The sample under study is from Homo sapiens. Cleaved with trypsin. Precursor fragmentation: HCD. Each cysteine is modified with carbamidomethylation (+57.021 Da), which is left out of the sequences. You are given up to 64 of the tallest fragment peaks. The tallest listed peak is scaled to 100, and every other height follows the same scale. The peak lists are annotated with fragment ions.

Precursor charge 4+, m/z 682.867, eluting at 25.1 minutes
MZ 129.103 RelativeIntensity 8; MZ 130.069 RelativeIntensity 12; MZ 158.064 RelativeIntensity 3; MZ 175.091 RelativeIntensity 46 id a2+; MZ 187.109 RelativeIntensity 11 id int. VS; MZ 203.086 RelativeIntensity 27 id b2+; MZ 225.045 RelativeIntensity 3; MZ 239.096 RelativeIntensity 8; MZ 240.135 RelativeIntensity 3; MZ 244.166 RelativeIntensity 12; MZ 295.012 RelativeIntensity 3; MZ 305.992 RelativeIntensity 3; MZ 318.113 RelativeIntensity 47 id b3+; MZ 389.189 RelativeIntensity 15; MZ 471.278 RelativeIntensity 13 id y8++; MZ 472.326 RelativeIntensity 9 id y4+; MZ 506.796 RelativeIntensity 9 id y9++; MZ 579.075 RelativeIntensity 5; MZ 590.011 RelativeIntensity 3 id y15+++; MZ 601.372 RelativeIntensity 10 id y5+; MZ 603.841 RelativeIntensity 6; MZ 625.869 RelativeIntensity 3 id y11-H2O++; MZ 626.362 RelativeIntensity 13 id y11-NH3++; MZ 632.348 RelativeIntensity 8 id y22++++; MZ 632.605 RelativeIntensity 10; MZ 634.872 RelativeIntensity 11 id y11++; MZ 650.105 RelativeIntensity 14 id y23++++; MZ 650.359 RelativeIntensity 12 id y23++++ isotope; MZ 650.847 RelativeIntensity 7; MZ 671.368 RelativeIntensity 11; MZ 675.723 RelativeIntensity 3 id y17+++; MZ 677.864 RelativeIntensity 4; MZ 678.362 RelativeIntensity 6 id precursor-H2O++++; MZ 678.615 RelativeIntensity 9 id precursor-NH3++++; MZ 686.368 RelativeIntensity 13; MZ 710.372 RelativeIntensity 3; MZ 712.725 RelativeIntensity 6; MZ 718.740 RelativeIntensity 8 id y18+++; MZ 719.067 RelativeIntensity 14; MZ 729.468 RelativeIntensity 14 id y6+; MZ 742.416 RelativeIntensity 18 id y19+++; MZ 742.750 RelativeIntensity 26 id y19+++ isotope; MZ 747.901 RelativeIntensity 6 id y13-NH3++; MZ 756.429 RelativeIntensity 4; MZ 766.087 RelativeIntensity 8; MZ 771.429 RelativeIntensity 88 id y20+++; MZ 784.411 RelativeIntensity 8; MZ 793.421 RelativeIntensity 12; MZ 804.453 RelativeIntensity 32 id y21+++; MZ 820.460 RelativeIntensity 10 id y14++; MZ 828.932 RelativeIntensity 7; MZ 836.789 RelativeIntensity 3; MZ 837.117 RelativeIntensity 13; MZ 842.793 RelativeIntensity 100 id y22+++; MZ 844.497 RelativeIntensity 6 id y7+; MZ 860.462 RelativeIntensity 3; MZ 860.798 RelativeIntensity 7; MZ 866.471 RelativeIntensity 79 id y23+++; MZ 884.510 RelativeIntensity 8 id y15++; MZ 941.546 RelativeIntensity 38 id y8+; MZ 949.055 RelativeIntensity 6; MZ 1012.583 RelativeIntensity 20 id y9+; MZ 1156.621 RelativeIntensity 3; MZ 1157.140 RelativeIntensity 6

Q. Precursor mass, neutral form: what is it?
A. Neutral mass: 2727.439 Da; formula: (m/z − 1.00728) × 4.

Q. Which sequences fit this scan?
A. MADVSAEEKKKQDQKAPDKEAILR (prob. 0.99)